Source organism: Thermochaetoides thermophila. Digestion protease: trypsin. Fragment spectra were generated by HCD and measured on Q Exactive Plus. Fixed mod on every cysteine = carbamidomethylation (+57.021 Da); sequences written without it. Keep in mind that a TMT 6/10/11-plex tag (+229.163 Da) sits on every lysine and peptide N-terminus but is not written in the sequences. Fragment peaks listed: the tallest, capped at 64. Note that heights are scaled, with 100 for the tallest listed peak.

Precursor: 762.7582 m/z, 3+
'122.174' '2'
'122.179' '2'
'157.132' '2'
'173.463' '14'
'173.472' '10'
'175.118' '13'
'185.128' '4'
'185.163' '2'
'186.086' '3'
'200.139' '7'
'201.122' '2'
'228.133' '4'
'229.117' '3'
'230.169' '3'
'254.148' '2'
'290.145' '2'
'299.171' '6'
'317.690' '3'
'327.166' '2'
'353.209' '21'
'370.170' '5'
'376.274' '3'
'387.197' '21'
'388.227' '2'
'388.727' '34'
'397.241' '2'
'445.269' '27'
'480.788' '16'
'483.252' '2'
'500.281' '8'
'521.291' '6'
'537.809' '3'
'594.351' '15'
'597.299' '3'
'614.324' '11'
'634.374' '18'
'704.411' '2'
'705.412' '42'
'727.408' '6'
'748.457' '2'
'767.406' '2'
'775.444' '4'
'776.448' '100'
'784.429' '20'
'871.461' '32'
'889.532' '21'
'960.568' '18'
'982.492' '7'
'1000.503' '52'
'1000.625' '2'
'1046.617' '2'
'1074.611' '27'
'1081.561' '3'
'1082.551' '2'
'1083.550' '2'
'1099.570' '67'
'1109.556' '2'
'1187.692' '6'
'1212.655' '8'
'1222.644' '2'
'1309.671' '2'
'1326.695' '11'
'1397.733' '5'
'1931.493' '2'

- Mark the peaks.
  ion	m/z
int. LA-28	157.132
y1	175.118
int. LA	185.128
int. AN	186.086
int. NI-28	200.139
int. VE-28	201.122
int. NI	228.133
int. VE	229.117
cleaved tag	230.169
y2	290.145
int. LAN	299.171
y3-17	370.170
y3	387.197
y4-17	483.252
y4	500.281
b3	521.291
y5-17	597.299
y5	614.324
b4	634.374
b5	705.412
y6	727.408
a6	748.457
y7-17	767.406
b6	776.448
y7	784.429
y8	871.461
b7	889.532
b8	960.568
y9-18	982.492
y9	1000.503
a9	1046.617
b9	1074.611
y10-18	1081.561
y10-17	1082.551
y10-17 iso1	1083.550
y10	1099.570
b10	1187.692
y11	1212.655
y12-17	1309.671
y12	1326.695
y13	1397.733

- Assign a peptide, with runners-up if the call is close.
  GAYLAALANIVESGLNLPDR
Assignment confidence: firm

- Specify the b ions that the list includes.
  b3, b4, b5, b6, b7, b8, b9 and b10.

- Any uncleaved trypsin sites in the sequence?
  No missed cleavages.

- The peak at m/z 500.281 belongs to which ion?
  m/z 500.281 = y4; the last 4 residues (LPDR), charge 1+.